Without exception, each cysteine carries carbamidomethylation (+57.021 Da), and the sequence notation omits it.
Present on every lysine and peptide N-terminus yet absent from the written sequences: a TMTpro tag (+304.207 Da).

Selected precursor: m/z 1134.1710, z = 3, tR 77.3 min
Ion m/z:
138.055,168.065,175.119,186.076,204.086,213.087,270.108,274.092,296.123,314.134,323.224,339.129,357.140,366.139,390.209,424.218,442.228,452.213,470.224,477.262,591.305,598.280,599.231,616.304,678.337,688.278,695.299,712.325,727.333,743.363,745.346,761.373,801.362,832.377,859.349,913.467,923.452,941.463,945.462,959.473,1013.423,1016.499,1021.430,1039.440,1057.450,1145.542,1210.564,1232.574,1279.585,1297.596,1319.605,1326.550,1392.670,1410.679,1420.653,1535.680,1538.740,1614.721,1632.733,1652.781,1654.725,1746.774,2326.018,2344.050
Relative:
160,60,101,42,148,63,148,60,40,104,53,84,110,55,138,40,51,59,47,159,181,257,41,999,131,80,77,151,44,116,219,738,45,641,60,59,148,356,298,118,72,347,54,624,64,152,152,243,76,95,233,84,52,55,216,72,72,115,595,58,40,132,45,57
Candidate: GDGGST(+79.97)PTPGDSLQNPDTSSEALSEPESQR (confidence 95%)
Modifications: phosphorylation on T6
Elemental formula: C128[13C]7H216N37[15N]2O61P
Calculated monoisotopic mass: 3399.4912 Da
Mass error: -0.0 ppm
Cleavages seen: 20 of 29
Protein: Mitoguardin 2 (Miga2, A6JTY1)
Residues: 201-230
Protein's organism: Rattus norvegicus
Measured neutral mass: 3399.491 Da
Residues whose order the peaks leave open: G1-D2, P7-T8, P9-D11, S12-Q14, P26-E27, S28-Q29
Explained peaks: {"616.30": "y5+", "761.37": "b6-H3PO4+", "832.38": "y7+", "1039.44": "b8-H2O+", "1632.73": "y15+", "1016.50": "y9+", "945.46": "y8+", "598.28": "PGDSLQ internal", "1232.57": "y11+", "1319.61": "y12+", "745.35": "y6+", "1420.65": "y13+", "591.31": "b4+", "477.26": "b2+", "1145.54": "y10+", "270.11": "PGD internal", "390.21": "y3+", "1746.77": "y16+", "678.34": "b5+", "959.47": "b8-H3PO4+", "1614.72": "y15-H2O+", "357.14": "PGDS internal", "314.13": "PDT internal", "175.12": "y1+", "1326.55": "b11+", "1535.68": "y14+", "1057.45": "b8+", "213.09": "PD internal", "859.35": "b6+", "2344.05": "y22+", "470.22": "PGDSL internal", "727.33": "y6-H2O+", "1654.73": "b14+", "296.12": "PDT-H2O internal"}

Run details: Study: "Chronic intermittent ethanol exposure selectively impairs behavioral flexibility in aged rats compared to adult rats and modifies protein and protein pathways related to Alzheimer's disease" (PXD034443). This one is from Rattus norvegicus. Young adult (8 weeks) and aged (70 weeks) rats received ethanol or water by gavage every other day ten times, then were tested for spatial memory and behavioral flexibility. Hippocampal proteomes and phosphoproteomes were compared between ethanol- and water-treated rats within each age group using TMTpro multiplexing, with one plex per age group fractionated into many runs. Proteins were subjected to digestion with trypsin. Note that the instrument was Q Exactive HF.